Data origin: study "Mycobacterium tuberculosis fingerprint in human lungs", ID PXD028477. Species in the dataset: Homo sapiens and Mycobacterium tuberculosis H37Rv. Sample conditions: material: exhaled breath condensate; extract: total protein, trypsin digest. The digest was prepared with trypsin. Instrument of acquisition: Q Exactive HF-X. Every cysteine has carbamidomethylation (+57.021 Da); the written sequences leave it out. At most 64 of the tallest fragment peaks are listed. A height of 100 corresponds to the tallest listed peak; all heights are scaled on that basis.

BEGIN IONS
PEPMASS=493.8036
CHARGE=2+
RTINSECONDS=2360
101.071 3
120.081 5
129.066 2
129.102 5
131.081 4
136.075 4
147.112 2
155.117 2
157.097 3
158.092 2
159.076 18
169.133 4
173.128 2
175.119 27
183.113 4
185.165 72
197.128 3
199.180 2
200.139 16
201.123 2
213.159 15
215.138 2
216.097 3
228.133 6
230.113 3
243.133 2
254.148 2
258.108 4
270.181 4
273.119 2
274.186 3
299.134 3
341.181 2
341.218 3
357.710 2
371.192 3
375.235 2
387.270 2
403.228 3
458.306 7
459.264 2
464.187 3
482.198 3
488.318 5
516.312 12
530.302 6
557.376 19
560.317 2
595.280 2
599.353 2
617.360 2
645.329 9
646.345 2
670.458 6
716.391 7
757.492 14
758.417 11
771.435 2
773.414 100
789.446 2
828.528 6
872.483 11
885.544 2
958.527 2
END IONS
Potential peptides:
1. TGASIVAIVR | 0.99
Formula: C43H79N13O13; Calculated monoisotopic mass: 985.5920 Da; Error: +0.6 ppm; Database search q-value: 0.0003; Taxon: Mycobacterium tuberculosis; Residues whose order the peaks leave open: none
Peak identities: 175.119 = y1; 557.376 = y5; 159.076 = b2; 757.492 = y7; 458.306 = y4; 670.458 = y6; 828.528 = y8; 131.081 = a2; 299.134 = b4-H2O; 216.097 = internal GAS; 230.113 = b3; 274.186 = y2; 387.270 = y3; 158.092 = y1-NH3; 885.544 = y9
Likely interfering peptide: ESHQLLGPELISR (3+, m/z 493.60): 375.235 = y3; 482.198 = b4; 488.318 = y4; 595.280 = b5; 617.360 = y5; 771.435 = y7